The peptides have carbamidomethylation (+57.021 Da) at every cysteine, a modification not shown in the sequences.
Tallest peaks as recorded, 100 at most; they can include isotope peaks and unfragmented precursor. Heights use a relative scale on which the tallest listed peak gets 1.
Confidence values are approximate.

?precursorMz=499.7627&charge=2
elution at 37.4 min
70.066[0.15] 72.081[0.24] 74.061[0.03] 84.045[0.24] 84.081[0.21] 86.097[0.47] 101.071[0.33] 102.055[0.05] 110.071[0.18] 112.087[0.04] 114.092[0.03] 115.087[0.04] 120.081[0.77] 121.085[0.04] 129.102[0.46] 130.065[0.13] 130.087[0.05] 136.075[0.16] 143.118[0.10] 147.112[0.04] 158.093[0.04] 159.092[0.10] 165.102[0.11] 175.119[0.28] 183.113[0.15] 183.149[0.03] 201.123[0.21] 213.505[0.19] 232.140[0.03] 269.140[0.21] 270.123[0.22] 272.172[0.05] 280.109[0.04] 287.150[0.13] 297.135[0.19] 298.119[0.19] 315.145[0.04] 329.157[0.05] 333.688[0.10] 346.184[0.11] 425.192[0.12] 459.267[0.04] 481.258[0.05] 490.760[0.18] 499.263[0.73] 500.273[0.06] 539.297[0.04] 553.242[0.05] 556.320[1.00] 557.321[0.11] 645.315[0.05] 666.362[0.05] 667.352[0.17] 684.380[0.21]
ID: QWQPINGR (confidence 99%)
Modifications: none
Monoisotopic mass: 997.5094 Da
Explained intensity: 47%
Cleavages seen: 6 of 7
From protein: Sushi, von Willebrand factor type A, EGF and pentraxin domain-containing protein 1 (DPMN_153624, A0A9D4J685)
Position in protein: 342-349
Precursor neutral mass: 997.511 Da
Order not shown by the fragments: Q1-W2
Assignments: 70.066 imm. P | 84.045 imm. Q-NH3 | 86.097 imm. L/I | 101.071 a1 | 112.087 imm. R-NH3 | 158.093 y1-NH3 | 159.092 imm. W | 175.119 y1 | 232.140 y2 | 287.150 a2 | 297.135 b2-H2O | 298.119 b2-NH3 | 315.145 b2 | 329.157 y3-NH3 | 346.184 y3 | 425.192 b3-H2O | 459.267 y4 | 490.760 precursor-H2O(2+) | 539.297 y5-NH3 | 556.320 y5 | 557.321 y5 13C | 667.352 y6-NH3 | 684.380 y6

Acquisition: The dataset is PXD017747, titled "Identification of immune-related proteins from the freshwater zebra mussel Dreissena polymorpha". The sample was sourced from Dreissena polymorpha. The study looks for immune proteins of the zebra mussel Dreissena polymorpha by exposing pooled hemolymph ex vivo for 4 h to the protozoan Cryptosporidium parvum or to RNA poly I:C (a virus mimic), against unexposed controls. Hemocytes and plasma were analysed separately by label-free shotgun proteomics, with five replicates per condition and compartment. Protease used: trypsin. Mass spectrometer used: Q Exactive HF.